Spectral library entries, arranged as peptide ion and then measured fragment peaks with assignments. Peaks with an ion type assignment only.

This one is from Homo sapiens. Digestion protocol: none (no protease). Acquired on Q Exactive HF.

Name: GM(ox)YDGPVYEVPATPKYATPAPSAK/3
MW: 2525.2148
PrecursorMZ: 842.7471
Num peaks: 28
136.076 4 Y immonium
205.065 17 b2
293.114 2 internal-YE
368.129 4 b3
402.236 7 y4
419.157 2 b4-CH4SO
483.155 3 b4
489.236 2 internal-PVYE
540.178 3 b5
570.326 6 y6
588.305 3 internal-PVYEV
736.299 2 b7
905.475 3 y9
1130.623 21 y11
1231.671 4 y12
1302.704 2 y13
1381.750 5 y14-H2O
1399.759 100 y14
1498.828 19 y15
1627.874 24 y16
1790.935 54 y17
1890.006 6 y18
1987.057 50 y19
2044.079 64 y20
2141.094 5 y21-H2O
2159.106 43 y21
2304.158 6 y22-H2O
2322.170 56 y22
Confidence in the match: confident, 99%

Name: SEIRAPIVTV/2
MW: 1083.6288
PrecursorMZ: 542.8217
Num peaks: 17
118.087 4 y1
189.088 2 a2
201.124 8 y2-H2O
217.083 2 b2
219.135 34 y2
300.193 2 y3-H2O
486.268 2 b4
557.306 4 b5
654.359 5 b6
739.449 16 a7
767.444 57 b7
838.517 25 a8
866.512 100 b8
868.564 3 y8
939.564 2 a9
949.550 11 b9-H2O
967.560 28 b9
Confidence in the match: confident, 99%

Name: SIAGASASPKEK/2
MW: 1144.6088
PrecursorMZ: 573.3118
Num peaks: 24
129.103 2 y1-H2O
173.129 27 a2
201.124 15 b2
226.156 1 internal-PK
272.162 4 b3
287.136 1 internal-AGAS
311.172 1 b4-H2O
329.183 2 b4
372.225 2 a5
382.210 2 b5-H2O
400.220 2 b5
469.242 1 b6-H2O
501.305 7 y4
588.337 5 y5
659.375 7 y6
746.407 23 y7
817.444 10 y8
856.456 2 y9-H2O
874.466 37 y9
927.493 5 y10-H2O
945.502 100 y10
999.513 2 b11
1058.587 3 y11
1145.619 47 precursor
Confidence in the match: confident, 99%

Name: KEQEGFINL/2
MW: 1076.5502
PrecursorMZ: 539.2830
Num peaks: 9
102.055 22 E immonium
120.081 61 F immonium
132.102 100 y1
228.135 29 y2-H2O
229.119 64 y2-NH3
240.135 17 b2-H2O
246.145 55 y2
719.339 75 b6
832.424 27 b7
Confidence in the match: confident, 98%